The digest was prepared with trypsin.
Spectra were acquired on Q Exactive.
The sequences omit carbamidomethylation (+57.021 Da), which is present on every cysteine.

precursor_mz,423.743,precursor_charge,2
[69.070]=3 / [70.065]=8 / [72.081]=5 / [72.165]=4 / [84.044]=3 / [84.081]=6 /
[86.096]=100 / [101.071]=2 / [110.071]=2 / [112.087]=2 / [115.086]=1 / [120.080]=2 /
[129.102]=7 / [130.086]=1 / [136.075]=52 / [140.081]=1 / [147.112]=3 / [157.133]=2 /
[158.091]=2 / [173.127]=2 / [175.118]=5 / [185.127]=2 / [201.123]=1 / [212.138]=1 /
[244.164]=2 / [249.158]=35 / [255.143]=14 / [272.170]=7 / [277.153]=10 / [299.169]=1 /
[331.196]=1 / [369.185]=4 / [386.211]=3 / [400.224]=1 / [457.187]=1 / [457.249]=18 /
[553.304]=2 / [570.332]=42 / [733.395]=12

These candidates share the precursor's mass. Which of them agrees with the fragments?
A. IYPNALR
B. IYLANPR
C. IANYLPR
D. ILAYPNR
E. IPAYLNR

Answer: B, IYLANPR.

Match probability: 99%
Marked peaks: 70.065 = imm. P; 86.096 = imm. L/I; 112.087 = imm. R-NH3; 136.075 = imm. Y; 157.133 = LA-CO internal; 158.091 = y1-NH3; 175.118 = y1; 185.127 = LA internal; 249.158 = a2; 255.143 = y2-NH3; 272.170 = y2; 277.153 = b2; 299.169 = LAN internal; 369.185 = y3-NH3; 386.211 = y3; 457.249 = y4; 553.304 = y5-NH3; 570.332 = y5; 733.395 = y6